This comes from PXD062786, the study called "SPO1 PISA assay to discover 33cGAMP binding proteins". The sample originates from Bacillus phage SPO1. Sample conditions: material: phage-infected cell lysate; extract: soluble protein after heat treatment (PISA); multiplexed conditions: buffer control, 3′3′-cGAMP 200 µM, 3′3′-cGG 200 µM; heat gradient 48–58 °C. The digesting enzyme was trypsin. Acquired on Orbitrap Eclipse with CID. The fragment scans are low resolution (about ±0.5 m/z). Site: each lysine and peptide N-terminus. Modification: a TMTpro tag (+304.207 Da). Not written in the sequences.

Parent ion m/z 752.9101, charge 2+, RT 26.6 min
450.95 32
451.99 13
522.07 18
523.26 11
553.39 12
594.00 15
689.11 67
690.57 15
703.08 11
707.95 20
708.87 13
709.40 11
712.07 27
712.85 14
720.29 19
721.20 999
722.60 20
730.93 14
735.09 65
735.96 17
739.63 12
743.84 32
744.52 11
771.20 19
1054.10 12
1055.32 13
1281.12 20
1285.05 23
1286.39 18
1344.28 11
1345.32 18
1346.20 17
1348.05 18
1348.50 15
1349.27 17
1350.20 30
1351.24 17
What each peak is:
ion	m/z
y1	450.95
parent-H2O++	743.84
ID: M(ox)TTEEAAK
Reliability: fairly high
PTMs: oxidation on M1 | Monoisotopic mass: 1503.8100 Da | Mass error: -2.9 ppm | Intensity explained: 4% | Cleavages seen: 1 of 7 | Order taken from the database: M1-A7